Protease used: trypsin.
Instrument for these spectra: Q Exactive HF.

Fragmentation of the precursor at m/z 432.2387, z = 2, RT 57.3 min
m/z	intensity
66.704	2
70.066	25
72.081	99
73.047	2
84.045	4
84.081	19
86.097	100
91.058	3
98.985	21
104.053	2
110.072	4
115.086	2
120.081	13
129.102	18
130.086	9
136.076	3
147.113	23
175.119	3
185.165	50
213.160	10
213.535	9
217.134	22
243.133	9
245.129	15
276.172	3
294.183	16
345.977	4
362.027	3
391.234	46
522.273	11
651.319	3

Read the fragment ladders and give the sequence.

For the precursor at m/z 432.2387 in charge state 2+, the neutral mass is 862.463 Da.

y-ion ladder, read starting at the C-terminus, from H2O plus a proton (19.018):
y1 147.113: +128.095 = K
y2 294.183: +147.070 = F
y3 391.234: +97.051 = P
y4 522.273: +131.039 = M
y5 651.319: +129.046 = E
Last y -> MH+ (whole peptide): 212.15 = maybe L/I + V; order not shown

Combined: [212.15]EMPFK. These steps give only the mass of each gap.

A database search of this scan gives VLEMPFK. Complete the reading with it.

212.15: VL, 212.152 by calculation
Total: 862.462 Da calculated, 862.463 Da from the precursor.

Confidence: 99%
Ions assigned:
y1: 147.113
y2: 294.183
y3: 391.234
y4: 522.273
y5: 651.319
b2: 213.160
y1-H2O: 129.102
y1-NH3: 130.086
y2-H2O: 276.172
a2: 185.165
int(PF-CO): 217.134
int(LE): 243.133
int(PF): 245.129
P immonium: 70.066
V immonium: 72.081
E-H2O immonium: 84.045
K-NH3 immonium: 84.081
L/I immonium: 86.097
M immonium: 104.053
F immonium: 120.081